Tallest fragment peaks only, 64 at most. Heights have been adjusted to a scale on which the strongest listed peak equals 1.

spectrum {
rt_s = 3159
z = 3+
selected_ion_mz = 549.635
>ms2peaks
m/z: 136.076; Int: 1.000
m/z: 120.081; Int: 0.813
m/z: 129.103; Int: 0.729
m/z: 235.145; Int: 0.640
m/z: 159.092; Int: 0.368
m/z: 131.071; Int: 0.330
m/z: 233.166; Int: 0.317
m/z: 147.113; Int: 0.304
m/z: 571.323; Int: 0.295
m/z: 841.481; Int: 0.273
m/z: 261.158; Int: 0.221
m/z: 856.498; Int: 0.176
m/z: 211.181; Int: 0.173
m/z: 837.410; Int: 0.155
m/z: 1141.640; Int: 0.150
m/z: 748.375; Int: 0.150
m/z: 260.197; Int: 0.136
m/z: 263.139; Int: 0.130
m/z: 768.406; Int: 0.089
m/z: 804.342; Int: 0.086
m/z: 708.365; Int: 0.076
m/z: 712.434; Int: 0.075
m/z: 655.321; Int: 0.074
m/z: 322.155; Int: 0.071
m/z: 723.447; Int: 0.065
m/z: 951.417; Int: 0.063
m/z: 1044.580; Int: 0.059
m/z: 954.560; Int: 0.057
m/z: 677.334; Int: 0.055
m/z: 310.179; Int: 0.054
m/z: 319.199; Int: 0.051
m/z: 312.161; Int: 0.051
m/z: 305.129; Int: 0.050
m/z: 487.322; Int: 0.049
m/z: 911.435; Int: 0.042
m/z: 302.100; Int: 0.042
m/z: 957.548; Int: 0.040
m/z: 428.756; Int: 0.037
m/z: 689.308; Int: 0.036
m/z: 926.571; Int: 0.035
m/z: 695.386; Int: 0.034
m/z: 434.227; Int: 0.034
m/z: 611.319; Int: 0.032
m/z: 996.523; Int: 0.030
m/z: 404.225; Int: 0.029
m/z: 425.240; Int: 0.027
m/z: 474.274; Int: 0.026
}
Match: YVSGVPSYAHVLINK (0.99)
Molecular formula: C77H119N19O21 | Theoretical neutral mass: 1645.8828 Da | Intensity explained: 48% | Bond coverage: 8 of 14 | Species: Plasmodium falciparum | Measured neutral mass: 1645.883 Da | Stretches of unproven order: Y1-V2, S3-V5, Y8-A9, H10-V11
Assigned peaks: 129.103 (y(1)-H2O+) | 136.076 (imm(Y)) | 147.113 (y(1)+) | 235.145 (a(2)+) | 261.158 (y(2)+) | 263.139 (b(2)+) | 487.322 (y(4)+) | 571.323 (y(10)++) | 655.321 (PSYAHV internal) | 723.447 (y(6)+) | 957.548 (y(8)+) | 1044.580 (y(9)+) | 1141.640 (y(10)+)

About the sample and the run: The sample originates from Plasmodium falciparum 3D7. Recorded for this sample: strain: 3D7. The protease used was trypsin. The measurements used Q Exactive HF-X as the mass spectrometer and HCD for fragmentation.